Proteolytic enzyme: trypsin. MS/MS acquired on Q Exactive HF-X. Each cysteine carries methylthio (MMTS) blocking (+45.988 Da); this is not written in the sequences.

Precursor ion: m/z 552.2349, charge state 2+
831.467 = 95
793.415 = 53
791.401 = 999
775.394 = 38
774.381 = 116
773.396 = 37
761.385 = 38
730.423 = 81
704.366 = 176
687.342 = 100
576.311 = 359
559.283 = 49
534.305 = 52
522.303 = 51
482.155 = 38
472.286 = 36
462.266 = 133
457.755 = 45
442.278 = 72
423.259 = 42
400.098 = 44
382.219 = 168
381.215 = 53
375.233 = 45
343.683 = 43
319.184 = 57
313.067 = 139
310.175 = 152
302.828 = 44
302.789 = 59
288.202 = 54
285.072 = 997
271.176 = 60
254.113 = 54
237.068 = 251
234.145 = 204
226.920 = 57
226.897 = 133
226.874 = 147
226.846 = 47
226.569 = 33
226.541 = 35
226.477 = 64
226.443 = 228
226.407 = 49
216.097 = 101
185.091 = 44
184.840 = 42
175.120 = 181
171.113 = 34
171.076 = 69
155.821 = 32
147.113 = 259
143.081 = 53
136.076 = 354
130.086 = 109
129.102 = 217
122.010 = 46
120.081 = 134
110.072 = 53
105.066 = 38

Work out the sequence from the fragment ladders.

The 2+ precursor ion, m/z 552.2349, has neutral mass 1102.455 Da.

y series from the C-terminal end, starting value H2O + H+ (19.018):
y1 175.120: +156.102 = R
y2 288.202: +113.082 = L/I
y3 375.233: +87.031 = S
y4 462.266: +87.033 = S
y5 576.311: +114.045 = N
y6 704.366: +128.055 = Q
y7 791.401: +87.035 = S
Interval from the last y ion to the full peptide (MH+): 312.06 = a gap (could be C(+45.99) + Y, in either order)

Here is the b series, read from the N-terminus and starting from a proton (1.007):
b2 313.067: +312.060 = a gap (could be C(+45.99) + Y, in either order)
b3 400.098: +87.031 = S

These singly charged ions give only part of the sequence: <312.060>SQNSSLR. Each L may be isoleucine.

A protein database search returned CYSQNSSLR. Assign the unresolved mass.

312.060 = C[Methylthio]Y (calculated 312.060)
Peptide mass: 1102.454 Da (calculated).

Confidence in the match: 0.99
Identified fragments: 122.010 is a1 | 136.076 is imm. Y | 175.120 is y1 | 216.097 is internal-SQ | 271.176 is y2-NH3 | 285.072 is a2 | 288.202 is y2 | 313.067 is b2 | 343.683 is y6-H2O++ | 375.233 is y3 | 400.098 is b3 | 462.266 is y4 | 559.283 is y5-NH3 | 576.311 is y5 | 687.342 is y6-NH3 | 704.366 is y6 | 773.396 is y7-H2O | 791.401 is y7